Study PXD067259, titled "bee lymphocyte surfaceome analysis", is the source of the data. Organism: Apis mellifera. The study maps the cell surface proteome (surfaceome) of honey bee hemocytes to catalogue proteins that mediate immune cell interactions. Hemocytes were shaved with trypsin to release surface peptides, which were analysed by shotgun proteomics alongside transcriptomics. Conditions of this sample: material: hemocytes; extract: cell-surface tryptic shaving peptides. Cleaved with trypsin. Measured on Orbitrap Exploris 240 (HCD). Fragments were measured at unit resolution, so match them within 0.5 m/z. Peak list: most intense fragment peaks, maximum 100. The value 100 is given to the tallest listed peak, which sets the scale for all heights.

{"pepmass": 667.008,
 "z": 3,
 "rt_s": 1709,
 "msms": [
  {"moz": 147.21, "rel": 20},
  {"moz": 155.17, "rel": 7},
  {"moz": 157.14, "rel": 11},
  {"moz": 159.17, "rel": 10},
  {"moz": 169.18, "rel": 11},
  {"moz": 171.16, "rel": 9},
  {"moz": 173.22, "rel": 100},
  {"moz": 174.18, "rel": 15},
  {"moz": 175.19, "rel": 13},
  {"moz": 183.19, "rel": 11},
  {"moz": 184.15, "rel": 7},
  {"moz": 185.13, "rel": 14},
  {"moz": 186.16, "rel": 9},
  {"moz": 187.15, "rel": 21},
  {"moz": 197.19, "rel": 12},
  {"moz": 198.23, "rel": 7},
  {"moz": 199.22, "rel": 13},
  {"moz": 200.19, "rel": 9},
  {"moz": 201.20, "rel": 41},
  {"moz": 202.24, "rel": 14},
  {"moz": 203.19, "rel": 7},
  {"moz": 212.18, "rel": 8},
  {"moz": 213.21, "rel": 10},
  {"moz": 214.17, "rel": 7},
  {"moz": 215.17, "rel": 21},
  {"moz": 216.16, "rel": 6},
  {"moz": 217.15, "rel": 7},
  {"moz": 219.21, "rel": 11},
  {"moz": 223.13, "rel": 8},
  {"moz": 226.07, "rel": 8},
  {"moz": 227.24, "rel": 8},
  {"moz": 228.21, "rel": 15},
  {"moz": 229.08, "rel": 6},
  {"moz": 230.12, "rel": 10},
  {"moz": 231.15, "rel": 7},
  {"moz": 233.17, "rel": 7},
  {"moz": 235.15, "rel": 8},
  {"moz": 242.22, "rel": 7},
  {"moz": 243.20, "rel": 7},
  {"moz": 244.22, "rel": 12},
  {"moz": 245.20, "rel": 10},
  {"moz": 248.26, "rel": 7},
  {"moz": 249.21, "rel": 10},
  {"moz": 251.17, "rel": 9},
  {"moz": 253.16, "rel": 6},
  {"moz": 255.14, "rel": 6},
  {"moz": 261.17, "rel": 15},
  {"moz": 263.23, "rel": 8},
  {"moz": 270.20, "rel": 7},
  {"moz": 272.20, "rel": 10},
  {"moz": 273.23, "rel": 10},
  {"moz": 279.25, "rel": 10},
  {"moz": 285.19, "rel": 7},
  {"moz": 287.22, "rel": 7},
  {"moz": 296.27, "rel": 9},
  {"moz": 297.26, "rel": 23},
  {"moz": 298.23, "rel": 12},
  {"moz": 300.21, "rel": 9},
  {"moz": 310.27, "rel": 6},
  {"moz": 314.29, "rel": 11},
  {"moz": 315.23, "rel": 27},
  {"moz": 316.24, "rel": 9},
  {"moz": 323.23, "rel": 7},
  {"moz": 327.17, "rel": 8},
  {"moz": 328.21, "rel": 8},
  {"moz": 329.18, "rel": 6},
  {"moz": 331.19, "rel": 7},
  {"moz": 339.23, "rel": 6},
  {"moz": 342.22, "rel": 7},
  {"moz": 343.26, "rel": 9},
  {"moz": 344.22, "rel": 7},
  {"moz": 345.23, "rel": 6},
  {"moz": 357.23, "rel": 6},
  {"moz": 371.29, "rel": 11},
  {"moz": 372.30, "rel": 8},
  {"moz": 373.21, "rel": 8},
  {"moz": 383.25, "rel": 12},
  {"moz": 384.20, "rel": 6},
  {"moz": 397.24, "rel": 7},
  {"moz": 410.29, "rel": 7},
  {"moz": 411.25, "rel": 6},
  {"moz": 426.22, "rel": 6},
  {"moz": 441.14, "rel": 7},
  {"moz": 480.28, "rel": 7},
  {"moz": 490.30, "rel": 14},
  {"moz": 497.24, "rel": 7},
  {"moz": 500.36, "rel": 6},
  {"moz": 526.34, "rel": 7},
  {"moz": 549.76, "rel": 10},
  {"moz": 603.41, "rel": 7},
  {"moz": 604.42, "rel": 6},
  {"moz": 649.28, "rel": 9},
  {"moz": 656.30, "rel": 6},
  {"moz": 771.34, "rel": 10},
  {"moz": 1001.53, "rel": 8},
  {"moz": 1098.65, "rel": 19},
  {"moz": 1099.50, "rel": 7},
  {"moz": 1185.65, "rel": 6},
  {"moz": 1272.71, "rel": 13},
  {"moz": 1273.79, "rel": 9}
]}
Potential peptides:
  SILNSIVSSPTENSHNATK - 0.99
Calculated mass: 1998.0018 Da; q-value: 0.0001; From protein: Nuclear pore complex protein Nup98-Nup96 (408335, A0A7M7MQ30); Location: 634-652; Measured neutral mass: 1998.002 Da; Order not fixed by the main ion series: S1-I2, N4-V7, T11-E12, N13-A17
Peak annotations: 147.21 = y1, 248.26 = y2, 771.34 = y7, 1001.53 = y9, 1098.65 = y10, 549.76 = y10²⁺, 1185.65 = y11, 1272.71 = y12, 201.20 = b2, 314.29 = b3, 183.19 = b2-H2O, 296.27 = b3-H2O, 410.29 = b4-H2O, 173.22 = a2, 1099.50 = y10 iso1, 1273.79 = y12 iso1